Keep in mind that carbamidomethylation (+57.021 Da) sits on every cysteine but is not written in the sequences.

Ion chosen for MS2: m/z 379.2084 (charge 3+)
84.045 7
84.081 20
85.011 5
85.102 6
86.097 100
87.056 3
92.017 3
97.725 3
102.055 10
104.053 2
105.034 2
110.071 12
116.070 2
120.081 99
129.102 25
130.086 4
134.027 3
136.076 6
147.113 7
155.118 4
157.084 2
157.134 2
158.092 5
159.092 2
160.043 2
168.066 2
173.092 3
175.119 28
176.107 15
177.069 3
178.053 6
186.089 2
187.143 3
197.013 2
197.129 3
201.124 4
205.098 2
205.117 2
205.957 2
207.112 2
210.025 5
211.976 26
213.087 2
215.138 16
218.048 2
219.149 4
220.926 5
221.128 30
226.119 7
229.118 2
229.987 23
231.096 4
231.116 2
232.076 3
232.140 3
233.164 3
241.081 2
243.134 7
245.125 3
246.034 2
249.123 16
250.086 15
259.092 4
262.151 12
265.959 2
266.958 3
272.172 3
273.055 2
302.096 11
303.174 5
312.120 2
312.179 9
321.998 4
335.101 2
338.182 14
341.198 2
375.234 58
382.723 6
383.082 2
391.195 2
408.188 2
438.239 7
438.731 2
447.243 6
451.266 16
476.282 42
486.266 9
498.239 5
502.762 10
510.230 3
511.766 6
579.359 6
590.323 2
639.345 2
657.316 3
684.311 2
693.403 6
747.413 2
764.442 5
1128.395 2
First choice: LEEANKLYR (high, 99%)
Precursor mass error: +0.0 ppm; Intensity explained: 33%; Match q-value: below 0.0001; Measured neutral mass: 1134.603 Da; Order not shown by the fragments: none
Peak assignments: 86.097 (immonium L/I), 175.119 (y1), 84.081 (immonium K-17), 451.266 (y3), 215.138 (a2), 338.182 (y2), 502.762 (y8-18(2+)), 102.055 (immonium E), 438.239 (y7-18(2+)), 84.045 (immonium E-18), 243.134 (b2), 693.403 (y5), 447.243 (y7(2+)), 579.359 (y4), 136.076 (immonium Y), 511.766 (y8(2+)), 382.723 (y6(2+)), 764.442 (y6), 158.092 (y1-17), 87.056 (immonium N), 747.413 (y6-17), 438.731 (y7-17(2+))

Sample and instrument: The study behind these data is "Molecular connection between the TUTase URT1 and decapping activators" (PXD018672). Taxonomy: Arabidopsis thaliana. Digestion: trypsin.